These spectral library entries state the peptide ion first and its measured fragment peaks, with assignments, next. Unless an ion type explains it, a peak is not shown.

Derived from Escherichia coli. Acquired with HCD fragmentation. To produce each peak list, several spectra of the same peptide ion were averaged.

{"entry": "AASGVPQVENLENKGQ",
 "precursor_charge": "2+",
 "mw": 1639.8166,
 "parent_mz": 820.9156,
 "ions": [[1255.63, 999, "y11"], [628.32, 563, "y11(2+)"], [358.21, 448, "a5"], [269.12, 290, "b4-H2O"], [226.12, 290, "internal PQ"], [287.13, 277, "b4"], [386.20, 239, "b5"], [315.17, 201, "y3-NH3"], [1238.60, 163, "y11-NH3"], [1030.52, 151, "y9"], [931.45, 147, "y8"], [197.13, 140, "internal VP"], [802.41, 119, "y7"], [341.18, 114, "internal SGVP"], [368.19, 107, "b5-H2O"], [446.24, 106, "y4"], [619.80, 103, "y11-NH3(2+)"], [681.36, 100, "internal PQVENL"], [244.13, 99, "internal SGV"], [575.28, 94, "y5"], [454.23, 87, "internal PQVE"], [332.19, 74, "y3"], [143.08, 68, "b2"], [688.36, 61, "y6"], [115.09, 53, "a2"], [568.27, 52, "internal PQVEN"]]}
Estimated confidence: 0.99

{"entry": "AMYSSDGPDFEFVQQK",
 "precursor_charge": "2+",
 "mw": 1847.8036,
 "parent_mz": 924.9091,
 "ions": [[136.08, 999, "Imm-Y"], [203.08, 477, "b2"], [175.09, 420, "a2"], [1194.58, 379, "y10"], [1137.56, 314, "y9"], [649.37, 292, "y5"], [502.30, 268, "y4"], [386.20, 248, "y3-NH3"], [385.22, 229, "y3-H2O"], [1483.67, 227, "y13"], [403.23, 225, "y3"], [251.10, 214, "internal YS"], [1396.64, 197, "y12"], [1309.60, 194, "y11"], [778.41, 157, "y6"], [258.14, 146, "y2-NH3"], [275.17, 139, "y2"], [147.11, 133, "y1"], [366.15, 132, "b3"], [223.11, 114, "internal YS-CO"], [257.16, 85, "y2-H2O"], [129.10, 84, "y1-H2O"], [453.16, 71, "internal YSSD"], [130.09, 50, "y1-NH3"], [233.09, 47, "internal YS-H2O"]]}
Estimated confidence: 0.99

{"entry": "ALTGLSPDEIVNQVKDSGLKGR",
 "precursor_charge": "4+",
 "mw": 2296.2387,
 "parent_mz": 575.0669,
 "ions": [[877.98, 999, "y16(2+)"], [585.66, 891, "y16(3+)"], [650.87, 575, "y12(2+)"], [921.49, 492, "y17(2+)"], [185.13, 481, "b2"], [829.45, 478, "y15(2+)"], [707.42, 408, "y13(2+)"], [601.34, 404, "y11(2+)"], [614.67, 394, "y17(3+)"], [213.09, 354, "internal PD"], [771.94, 328, "y14(2+)"], [171.11, 288, "internal GL"], [860.50, 267, "y8"], [617.38, 250, "y6"], [732.41, 241, "y7"], [309.19, 216, "y6(2+)"], [175.12, 191, "y1"], [159.08, 180, "internal TG"], [215.14, 174, "internal LT"], [342.13, 174, "internal PDE"], [866.43, 163, "b9-H2O"], [201.12, 159, "internal LS"], [185.09, 150, "internal SP"], [359.20, 143, "internal TGLS"]]}
Estimated confidence: 0.99